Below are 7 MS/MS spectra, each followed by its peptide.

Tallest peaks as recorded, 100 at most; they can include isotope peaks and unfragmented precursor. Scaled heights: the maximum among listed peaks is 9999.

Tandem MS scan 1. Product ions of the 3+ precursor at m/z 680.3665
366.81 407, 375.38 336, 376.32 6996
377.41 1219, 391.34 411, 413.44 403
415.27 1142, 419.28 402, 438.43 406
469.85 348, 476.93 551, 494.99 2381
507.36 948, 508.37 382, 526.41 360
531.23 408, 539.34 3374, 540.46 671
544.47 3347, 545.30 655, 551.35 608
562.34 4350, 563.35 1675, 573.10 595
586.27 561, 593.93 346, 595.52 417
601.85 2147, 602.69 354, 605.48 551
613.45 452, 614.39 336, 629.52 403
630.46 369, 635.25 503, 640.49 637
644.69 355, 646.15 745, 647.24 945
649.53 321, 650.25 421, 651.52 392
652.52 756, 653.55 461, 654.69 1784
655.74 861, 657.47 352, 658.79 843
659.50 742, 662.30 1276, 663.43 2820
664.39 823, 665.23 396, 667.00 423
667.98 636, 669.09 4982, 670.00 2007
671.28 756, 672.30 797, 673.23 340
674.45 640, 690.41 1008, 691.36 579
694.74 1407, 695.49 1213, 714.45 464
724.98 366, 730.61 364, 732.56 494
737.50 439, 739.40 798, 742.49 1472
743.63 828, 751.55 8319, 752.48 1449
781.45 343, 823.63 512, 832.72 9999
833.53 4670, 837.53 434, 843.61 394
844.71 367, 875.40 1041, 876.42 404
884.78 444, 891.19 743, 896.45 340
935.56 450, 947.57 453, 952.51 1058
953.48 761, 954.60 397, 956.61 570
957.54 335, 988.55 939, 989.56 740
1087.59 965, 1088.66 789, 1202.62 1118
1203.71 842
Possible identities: {"[TMT6plex]-SDVTN[Deamidated]QLVDFQWK[TMT6plex]": "probable, 85%", "[TMT6plex]-SDVTNQ[Deamidated]LVDFQWK[TMT6plex]": "unlikely, 15%"}
Calculated monoisotopic mass: 2038.0777 Da
Mass error: -0.0 ppm
Matched intensity: 40%
Matched peaks for the first candidate: 376.32 (y1); 377.41 (y1 isotope); 494.99 (b7 2+); 531.23 (b3); 544.47 (b8 2+); 562.34 (y2); 563.35 (y2 isotope); 601.85 (b9 2+); 647.24 (y8 2+); 690.41 (y3); 691.36 (y3 isotope); 695.49 (y9-H2O 2+); 832.72 (b12 2+); 837.53 (y4); 875.40 (b6); 876.42 (b6 isotope); 952.51 (y5); 953.48 (y5 isotope); 988.55 (b7); 989.56 (b7 isotope); 1087.59 (b8); 1088.66 (b8 isotope); 1202.62 (b9); 1203.71 (b9 isotope)

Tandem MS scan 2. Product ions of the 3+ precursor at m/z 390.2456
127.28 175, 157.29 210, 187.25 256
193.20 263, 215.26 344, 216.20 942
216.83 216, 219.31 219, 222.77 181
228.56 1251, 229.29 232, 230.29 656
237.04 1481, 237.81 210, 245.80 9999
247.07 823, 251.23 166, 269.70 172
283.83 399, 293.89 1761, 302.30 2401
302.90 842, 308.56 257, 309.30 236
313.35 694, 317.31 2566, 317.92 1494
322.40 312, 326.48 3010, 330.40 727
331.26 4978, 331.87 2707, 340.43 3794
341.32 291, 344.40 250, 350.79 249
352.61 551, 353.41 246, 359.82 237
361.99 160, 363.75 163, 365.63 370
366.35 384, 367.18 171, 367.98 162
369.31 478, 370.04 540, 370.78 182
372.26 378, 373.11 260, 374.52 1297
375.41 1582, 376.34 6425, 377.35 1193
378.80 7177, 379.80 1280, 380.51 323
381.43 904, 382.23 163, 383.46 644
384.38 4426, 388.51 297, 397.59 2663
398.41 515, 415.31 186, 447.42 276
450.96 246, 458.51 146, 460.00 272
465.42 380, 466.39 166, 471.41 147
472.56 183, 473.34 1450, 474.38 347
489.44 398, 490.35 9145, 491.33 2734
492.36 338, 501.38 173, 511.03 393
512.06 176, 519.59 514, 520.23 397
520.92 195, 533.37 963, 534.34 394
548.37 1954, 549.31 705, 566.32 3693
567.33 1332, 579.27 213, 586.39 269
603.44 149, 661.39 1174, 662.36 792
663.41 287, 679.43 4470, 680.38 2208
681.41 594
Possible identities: {"LHTLTLNK[TMT6plex]": "probable, 90%"}
Calculated monoisotopic mass: 1167.7178 Da
Mass error: -2.5 ppm
Matched intensity: 57%
Matched peaks: 245.80 (y2 2+); 302.30 (y3 2+); 331.26 (b6-H2O 2+); 340.43 (b6 2+); 376.34 (y1); 377.35 (y1 isotope); 384.38 (precursor-H2O 3+); 397.59 (b7 2+); 465.42 (b4); 473.34 (y2-NH3); 474.38 (y2-NH3 isotope); 490.35 (y2); 491.33 (y2 isotope); 548.37 (b5-H2O); 549.31 (b5-H2O isotope); 566.32 (b5); 567.33 (b5 isotope); 661.39 (b6-H2O); 679.43 (b6); 680.38 (b6 isotope)

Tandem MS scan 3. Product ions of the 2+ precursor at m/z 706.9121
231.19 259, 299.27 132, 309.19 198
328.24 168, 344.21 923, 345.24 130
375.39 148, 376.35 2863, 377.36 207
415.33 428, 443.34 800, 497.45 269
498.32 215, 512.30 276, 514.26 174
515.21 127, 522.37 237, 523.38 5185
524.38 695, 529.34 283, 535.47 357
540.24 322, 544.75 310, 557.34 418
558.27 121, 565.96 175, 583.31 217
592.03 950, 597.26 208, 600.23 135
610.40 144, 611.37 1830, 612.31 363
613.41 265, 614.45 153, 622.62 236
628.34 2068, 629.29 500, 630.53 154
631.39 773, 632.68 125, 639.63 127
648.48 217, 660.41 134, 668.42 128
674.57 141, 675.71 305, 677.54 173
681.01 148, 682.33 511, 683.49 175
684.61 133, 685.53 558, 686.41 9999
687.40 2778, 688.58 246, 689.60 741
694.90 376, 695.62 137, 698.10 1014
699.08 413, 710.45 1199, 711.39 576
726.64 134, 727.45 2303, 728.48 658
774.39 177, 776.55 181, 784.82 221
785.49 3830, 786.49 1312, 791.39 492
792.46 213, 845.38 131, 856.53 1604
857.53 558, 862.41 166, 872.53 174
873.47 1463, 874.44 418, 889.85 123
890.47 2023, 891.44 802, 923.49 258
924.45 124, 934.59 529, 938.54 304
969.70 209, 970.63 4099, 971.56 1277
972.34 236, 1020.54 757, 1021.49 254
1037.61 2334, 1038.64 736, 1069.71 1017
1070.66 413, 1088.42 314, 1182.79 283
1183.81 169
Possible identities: {"MVLVNAVYFK[TMT6plex]": "confident, 99%"}
Calculated monoisotopic mass: 1411.8100 Da
Mass error: -0.3 ppm
Matched intensity: 82%
Matched peaks: 231.19 (b2); 344.21 (b3); 376.35 (y1); 377.36 (y1 isotope); 415.33 (a4); 443.34 (b4); 523.38 (y2); 524.38 (y2 isotope); 529.34 (a5); 535.47 (y7 2+); 540.24 (b5-NH3); 557.34 (b5); 558.27 (b5 isotope); 592.03 (y8 2+); 611.37 (b6-NH3); 612.31 (b6-NH3 isotope); 628.34 (b6); 629.29 (b6 isotope); 686.41 (y3); 687.40 (y3 isotope); 698.10 (precursor-H2O 2+); 710.45 (b7-NH3); 711.39 (b7-NH3 isotope); 727.45 (b7); 728.48 (b7 isotope); 785.49 (y4); 786.49 (y4 isotope); 856.53 (y5); 857.53 (y5 isotope); 873.47 (b8-NH3); 874.44 (b8-NH3 isotope); 890.47 (b8); 891.44 (b8 isotope); 970.63 (y6); 971.56 (y6 isotope); 1020.54 (b9-NH3); 1021.49 (b9-NH3 isotope); 1037.61 (b9); 1038.64 (b9 isotope); 1069.71 (y7); 1070.66 (y7 isotope); 1182.79 (y8); 1183.81 (y8 isotope)

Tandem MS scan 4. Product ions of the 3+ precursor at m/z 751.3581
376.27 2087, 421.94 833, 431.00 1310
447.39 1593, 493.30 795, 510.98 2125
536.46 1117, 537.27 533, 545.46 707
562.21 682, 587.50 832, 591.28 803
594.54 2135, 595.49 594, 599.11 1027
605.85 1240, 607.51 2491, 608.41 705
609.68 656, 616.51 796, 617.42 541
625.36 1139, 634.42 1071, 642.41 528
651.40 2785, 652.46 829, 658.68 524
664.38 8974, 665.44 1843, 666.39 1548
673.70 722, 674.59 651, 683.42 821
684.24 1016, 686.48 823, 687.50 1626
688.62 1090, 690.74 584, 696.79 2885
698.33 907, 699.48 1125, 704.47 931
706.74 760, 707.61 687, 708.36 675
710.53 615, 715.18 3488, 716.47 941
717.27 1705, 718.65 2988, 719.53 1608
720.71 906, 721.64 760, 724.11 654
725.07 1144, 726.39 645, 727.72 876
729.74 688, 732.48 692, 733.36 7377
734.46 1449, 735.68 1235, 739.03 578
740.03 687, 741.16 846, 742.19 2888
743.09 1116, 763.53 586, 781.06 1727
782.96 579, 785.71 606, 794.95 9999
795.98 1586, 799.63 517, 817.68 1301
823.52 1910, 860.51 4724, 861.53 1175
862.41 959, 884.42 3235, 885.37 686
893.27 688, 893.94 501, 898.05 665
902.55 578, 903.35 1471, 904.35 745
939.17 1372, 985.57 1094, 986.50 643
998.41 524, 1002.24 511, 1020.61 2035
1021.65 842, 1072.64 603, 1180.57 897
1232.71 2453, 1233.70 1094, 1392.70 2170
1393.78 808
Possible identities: {"[TMT6plex]-K[TMT6plex]SC[Trioxidation]C[Carbamidomethyl]SC[Carbamidomethyl]C[Carbamidomethyl]PVGC[Carbamidomethyl]AK[TMT6plex]": "probable, 90%"}
Calculated monoisotopic mass: 2251.0496 Da
Mass error: +1.3 ppm
Matched intensity: 43%
Matched peaks: 376.27 (y1); 431.00 (y6 2+); 447.39 (y2); 493.30 (b4 2+); 510.98 (y7 2+); 587.50 (b1); 607.51 (y3); 608.41 (y3 isotope); 634.42 (y9 2+); 664.38 (y4); 665.44 (y4 isotope); 696.79 (b7 2+); 763.53 (y5); 794.95 (b9 2+); 823.52 (b10 2+); 860.51 (y6); 861.53 (y6 isotope); 903.35 (b11 2+); 939.17 (b12 2+); 985.57 (b4); 986.50 (b4 isotope); 1020.61 (y7); 1021.65 (y7 isotope); 1072.64 (b5); 1180.57 (y8); 1232.71 (b6); 1233.70 (b6 isotope); 1392.70 (b7); 1393.78 (b7 isotope)

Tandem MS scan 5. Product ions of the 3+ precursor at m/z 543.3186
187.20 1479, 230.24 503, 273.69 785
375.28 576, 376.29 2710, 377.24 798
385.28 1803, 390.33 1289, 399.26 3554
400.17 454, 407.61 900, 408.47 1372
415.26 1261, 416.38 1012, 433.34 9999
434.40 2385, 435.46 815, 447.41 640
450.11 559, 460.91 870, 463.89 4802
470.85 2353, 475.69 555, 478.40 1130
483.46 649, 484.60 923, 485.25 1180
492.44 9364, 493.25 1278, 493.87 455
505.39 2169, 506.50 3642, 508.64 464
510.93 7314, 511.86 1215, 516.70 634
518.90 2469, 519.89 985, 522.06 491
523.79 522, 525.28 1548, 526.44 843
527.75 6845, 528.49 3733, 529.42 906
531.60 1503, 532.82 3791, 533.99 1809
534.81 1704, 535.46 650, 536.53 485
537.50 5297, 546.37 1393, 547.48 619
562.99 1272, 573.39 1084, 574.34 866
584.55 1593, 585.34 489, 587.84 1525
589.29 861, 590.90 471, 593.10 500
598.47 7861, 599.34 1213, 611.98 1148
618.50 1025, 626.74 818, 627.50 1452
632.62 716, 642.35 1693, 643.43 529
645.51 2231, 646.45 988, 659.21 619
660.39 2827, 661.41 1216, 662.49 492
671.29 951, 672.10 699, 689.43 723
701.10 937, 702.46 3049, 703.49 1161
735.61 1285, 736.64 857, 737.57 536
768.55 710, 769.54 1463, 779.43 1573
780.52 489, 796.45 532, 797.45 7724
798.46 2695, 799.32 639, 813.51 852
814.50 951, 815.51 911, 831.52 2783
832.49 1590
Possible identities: {"[TMT6plex]-ELTSHQ[Deamidated]GVLGK[TMT6plex]": "confident, 98%"}
Calculated monoisotopic mass: 1626.9347 Da
Mass error: -0.4 ppm
Matched intensity: 52%
Matched peaks: 273.69 (y3 2+); 376.29 (y1); 377.24 (y1 isotope); 399.26 (b5 2+); 415.26 (y2-H2O); 433.34 (y2); 434.40 (y2 isotope); 463.89 (b6 2+); 492.44 (b7 2+); 528.49 (y8 2+); 532.82 (b8-H2O 2+); 537.50 (precursor-H2O 3+); 546.37 (y3); 547.48 (y3 isotope); 573.39 (b3); 598.47 (b9 2+); 642.35 (b4-H2O); 643.43 (b4-H2O isotope); 645.51 (y4); 646.45 (y4 isotope); 660.39 (b4); 661.41 (b4 isotope); 702.46 (y5); 703.49 (y5 isotope); 779.43 (b5-H2O); 780.52 (b5-H2O isotope); 797.45 (b5); 798.46 (b5 isotope); 831.52 (y6); 832.49 (y6 isotope)

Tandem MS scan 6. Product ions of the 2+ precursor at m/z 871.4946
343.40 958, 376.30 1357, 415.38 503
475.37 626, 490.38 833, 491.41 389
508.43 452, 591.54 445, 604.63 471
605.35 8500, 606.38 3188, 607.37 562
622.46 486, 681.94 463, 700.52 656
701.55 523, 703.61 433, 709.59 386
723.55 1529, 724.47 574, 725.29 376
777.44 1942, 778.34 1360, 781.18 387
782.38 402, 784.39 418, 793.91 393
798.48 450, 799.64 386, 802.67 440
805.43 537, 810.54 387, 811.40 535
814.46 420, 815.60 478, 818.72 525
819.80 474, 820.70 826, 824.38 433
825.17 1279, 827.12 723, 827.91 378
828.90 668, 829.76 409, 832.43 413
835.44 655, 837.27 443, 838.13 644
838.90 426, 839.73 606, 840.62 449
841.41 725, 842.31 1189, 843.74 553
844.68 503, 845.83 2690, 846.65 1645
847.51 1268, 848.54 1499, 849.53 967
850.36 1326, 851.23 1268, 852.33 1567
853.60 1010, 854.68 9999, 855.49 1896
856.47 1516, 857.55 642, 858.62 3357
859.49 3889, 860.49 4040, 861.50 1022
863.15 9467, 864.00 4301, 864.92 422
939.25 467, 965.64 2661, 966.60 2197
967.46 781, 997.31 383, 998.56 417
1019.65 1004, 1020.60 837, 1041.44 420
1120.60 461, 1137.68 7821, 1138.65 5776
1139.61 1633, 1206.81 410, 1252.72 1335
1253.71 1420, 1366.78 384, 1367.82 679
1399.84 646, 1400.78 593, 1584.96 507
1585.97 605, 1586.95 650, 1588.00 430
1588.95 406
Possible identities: {"[TMT6plex]-LFN[Deamidated]GDLETFVK[TMT6plex]": "confident, 99%"}
Calculated monoisotopic mass: 1740.9704 Da
Mass error: +2.4 ppm
Matched intensity: 32%
Matched peaks: 343.40 (b1); 376.30 (y1); 475.37 (y2); 490.38 (b2); 605.35 (b3); 606.38 (b3 isotope); 622.46 (y3); 700.52 (y10 2+); 723.55 (y4); 724.47 (y4 isotope); 777.44 (b5); 835.44 (y5-NH3); 965.64 (y6); 1019.65 (b7); 1137.68 (y8); 1138.65 (y8 isotope); 1252.72 (y9); 1366.78 (b10); 1399.84 (y10); 1400.78 (y10 isotope)

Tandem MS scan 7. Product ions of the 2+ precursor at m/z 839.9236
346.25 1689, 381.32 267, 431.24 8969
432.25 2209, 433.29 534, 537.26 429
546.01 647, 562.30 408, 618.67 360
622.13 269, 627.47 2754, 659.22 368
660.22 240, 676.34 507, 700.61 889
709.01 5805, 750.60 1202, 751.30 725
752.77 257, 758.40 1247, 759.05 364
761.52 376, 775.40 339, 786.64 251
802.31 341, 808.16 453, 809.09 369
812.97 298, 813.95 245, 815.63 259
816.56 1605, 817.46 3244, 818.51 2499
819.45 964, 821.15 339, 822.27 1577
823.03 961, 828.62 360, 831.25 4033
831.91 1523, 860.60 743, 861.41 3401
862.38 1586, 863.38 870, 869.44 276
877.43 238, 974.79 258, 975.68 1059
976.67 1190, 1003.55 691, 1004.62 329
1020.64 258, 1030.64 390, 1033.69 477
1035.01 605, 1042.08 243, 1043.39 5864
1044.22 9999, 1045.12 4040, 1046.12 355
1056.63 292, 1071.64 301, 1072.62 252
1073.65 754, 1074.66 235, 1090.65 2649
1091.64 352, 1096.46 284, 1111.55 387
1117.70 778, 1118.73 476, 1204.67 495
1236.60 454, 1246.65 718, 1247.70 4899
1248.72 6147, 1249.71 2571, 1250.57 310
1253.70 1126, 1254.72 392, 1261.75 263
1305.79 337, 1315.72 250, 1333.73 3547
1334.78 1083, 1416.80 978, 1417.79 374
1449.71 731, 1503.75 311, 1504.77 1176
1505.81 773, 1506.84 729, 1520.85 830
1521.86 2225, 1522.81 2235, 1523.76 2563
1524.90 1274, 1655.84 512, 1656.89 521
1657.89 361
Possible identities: {"YVYYGK[TMT6plex]NSEGNR": "confident, 99%"}
Calculated monoisotopic mass: 1677.8314 Da
Mass error: +0.8 ppm
Matched intensity: 28%
Matched peaks: 346.25 (y3); 546.01 (y8 2+); 562.30 (y5); 627.47 (y9 2+); 676.34 (y6); 709.01 (y10 2+); 758.40 (y11 2+); 831.25 (precursor-H2O 2+); 975.68 (a6); 1003.55 (b6); 1004.62 (b6 isotope); 1033.69 (y7); 1073.65 (y8-NH3); 1074.66 (y8-NH3 isotope); 1090.65 (y8); 1091.64 (y8 isotope); 1117.70 (b7); 1118.73 (b7 isotope); 1204.67 (b8); 1236.60 (y9-NH3); 1253.70 (y9); 1254.72 (y9 isotope); 1315.72 (b9-H2O); 1333.73 (b9); 1334.78 (b9 isotope); 1416.80 (y10); 1417.79 (y10 isotope); 1504.77 (b11); 1505.81 (b11 isotope)

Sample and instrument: This one is from Homo sapiens. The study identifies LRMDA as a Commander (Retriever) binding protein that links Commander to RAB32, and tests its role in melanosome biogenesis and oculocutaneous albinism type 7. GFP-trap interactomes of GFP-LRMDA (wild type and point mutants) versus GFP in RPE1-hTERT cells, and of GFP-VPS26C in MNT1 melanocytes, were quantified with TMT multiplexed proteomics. For digestion, trypsin was used. The data were collected using CID fragmentation. Expect fragment mass errors of up to 0.5 m/z.